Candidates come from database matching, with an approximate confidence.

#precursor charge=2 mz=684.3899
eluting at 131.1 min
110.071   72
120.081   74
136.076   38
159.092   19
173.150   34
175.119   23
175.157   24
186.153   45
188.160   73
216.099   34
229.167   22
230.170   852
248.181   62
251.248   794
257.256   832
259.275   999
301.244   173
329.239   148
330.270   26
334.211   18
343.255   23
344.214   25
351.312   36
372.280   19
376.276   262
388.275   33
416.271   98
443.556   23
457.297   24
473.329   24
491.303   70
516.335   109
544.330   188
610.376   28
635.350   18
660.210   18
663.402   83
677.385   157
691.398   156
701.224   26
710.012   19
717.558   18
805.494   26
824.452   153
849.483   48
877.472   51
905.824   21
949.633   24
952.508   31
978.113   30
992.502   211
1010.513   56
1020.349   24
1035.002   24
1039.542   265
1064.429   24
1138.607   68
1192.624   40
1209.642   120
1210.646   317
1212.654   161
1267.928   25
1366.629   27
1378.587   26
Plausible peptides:
* (+229.16)-VSQFWDK(+229.16) 0.99
Mods: a TMT 6/10/11-plex tag on the N-terminus and a TMT 6/10/11-plex tag on K7
Calculated monoisotopic mass: 1366.7651 Da
Precursor mass error: +0.1 ppm
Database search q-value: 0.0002
Precursor neutral mass: 1366.765 Da
Assignments: 376.276: y(1)+ | 491.303: y(2)+ | 677.385: y(3)+ | 824.452: y(4)+ | 952.508: y(5)+ | 1039.542: y(6)+ | 329.239: b(1)+ | 416.271: b(2)+ | 544.330: b(3)+ | 691.398: b(4)+ | 877.472: b(5)+ | 992.502: b(6)+ | 301.244: a(1)+ | 388.275: a(2)+ | 516.335: a(3)+ | 663.402: a(4)+ | 849.483: a(5)+ | 120.081: F immonium | 159.092: W immonium | 230.170: whole tag

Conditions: The sample was sourced from Mytilus galloprovincialis. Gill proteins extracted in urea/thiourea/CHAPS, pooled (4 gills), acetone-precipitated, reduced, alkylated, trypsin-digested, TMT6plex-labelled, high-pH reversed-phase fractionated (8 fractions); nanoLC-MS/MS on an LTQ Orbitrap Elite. Conditions of this sample: run type: fraction series; material: gills; mixed conditions: control, solvent control (acetone) and TDCPP 10 µg/L at 7 and 28 days; extract: high pH reversed-phase peptide fraction; fraction: fraction 7. Proteolytic enzyme: trypsin. Spectra from LTQ Orbitrap Elite.